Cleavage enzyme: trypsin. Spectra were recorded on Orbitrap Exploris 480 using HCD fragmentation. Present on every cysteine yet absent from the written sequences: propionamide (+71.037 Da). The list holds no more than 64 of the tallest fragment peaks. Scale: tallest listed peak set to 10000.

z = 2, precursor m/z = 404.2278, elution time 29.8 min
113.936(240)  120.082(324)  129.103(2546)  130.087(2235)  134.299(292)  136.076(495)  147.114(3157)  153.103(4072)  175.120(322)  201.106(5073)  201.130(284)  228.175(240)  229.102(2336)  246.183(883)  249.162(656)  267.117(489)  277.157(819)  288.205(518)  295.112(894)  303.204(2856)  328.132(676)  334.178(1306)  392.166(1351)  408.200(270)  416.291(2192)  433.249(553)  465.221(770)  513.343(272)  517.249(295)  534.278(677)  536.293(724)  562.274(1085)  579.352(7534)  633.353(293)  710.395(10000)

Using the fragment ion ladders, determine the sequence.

Given a precursor m/z of 404.2278 and a charge of 2+, the neutral mass equals 806.441 Da.

Starting from water plus a proton (19.018), the y series reads from the C-terminus:
y1 147.114: +128.096 = K
y2 246.183: +99.069 = V
y3 303.204: +57.021 = G
y4 416.291: +113.087 = L/I
y5 579.352: +163.061 = Y
y6 710.395: +131.043 = M
From the last y ion to the whole peptide (MH+): 97.05 = P

b series from the N-terminal end, starting value H+ (1.007):
b2 229.102: +228.095 = possibly D + L/I, or E + V, or M + P, or N + N (order not shown)
b3 392.166: +163.064 = Y
b5 562.274: +170.108 = possibly A + V, or G + L/I (order not shown)
How far from the last b ion to MH+ minus water? 227.16 = possibly K + V (order not shown)

The peptide PMYLGVK is the match, with a theoretical mass of 806.436 Da. Caveat: nothing in these steps tells L from I.

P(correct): 0.99
Ions assigned: 129.103 = y1-H2O, 130.087 = y1-NH3, 136.076 = Y immonium, 147.114 = y1, 201.106 = a2, 229.102 = b2, 246.183 = y2, 249.162 = internal YL-CO, 267.117 = internal MY-CO, 277.157 = internal YL, 295.112 = internal MY, 303.204 = y3, 334.178 = internal YLG, 392.166 = b3, 408.200 = internal MYL, 416.291 = y4, 433.249 = internal YLGV, 465.221 = internal MYLG, 534.278 = a5, 562.274 = b5, 579.352 = y5, 710.395 = y6